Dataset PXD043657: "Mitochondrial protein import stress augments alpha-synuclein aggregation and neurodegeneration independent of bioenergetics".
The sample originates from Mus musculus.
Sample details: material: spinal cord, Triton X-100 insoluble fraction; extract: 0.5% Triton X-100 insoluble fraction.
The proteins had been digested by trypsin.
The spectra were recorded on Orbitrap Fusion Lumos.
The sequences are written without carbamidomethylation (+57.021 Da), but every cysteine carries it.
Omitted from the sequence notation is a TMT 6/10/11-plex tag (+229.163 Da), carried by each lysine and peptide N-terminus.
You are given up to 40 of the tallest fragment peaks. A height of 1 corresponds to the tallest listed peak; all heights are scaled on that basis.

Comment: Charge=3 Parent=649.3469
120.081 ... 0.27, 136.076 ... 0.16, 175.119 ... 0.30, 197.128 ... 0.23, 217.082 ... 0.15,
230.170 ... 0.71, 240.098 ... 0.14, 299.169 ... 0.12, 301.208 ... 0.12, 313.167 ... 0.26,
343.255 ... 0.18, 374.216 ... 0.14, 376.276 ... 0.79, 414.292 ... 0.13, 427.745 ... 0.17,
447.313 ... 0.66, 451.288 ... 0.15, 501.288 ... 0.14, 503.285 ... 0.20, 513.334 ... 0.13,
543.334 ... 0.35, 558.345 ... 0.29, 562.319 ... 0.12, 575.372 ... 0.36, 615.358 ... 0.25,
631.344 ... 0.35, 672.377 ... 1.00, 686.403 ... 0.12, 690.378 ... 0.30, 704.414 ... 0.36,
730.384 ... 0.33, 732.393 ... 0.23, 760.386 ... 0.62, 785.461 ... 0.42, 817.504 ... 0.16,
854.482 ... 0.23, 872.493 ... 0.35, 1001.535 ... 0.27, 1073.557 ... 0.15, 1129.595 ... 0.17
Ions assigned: [(175.119, "y1 +R"), (374.216, "y3 +AQ"), (615.358, "y5 +QL"), (730.384, "y6 +D"), (1073.557, "y9 +TEI"), (343.255, "b1 +L"), (503.285, "b2 +C"), (631.344, "b3 +Q"), (760.386, "b4 +E"), (732.393, "a4"), (230.170, "whole tag")]
Proposed peptides: {"LCQELTEIDQLAQR": "almost certain, 99%"}
Modified residues: only the fixed ones
Molecular formula: C79[13C]4H141N22[15N]O28S
Intensity explained: 30%
Bond coverage: 9 of 13
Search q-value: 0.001
Source protein: Centrosomal protein of 135 kDa (Cep135, Q6P5D4)
Organism: Mus musculus
Observed mass: 1945.019 Da
Order taken from the database: T6-I8, Q10-L11, A12-Q13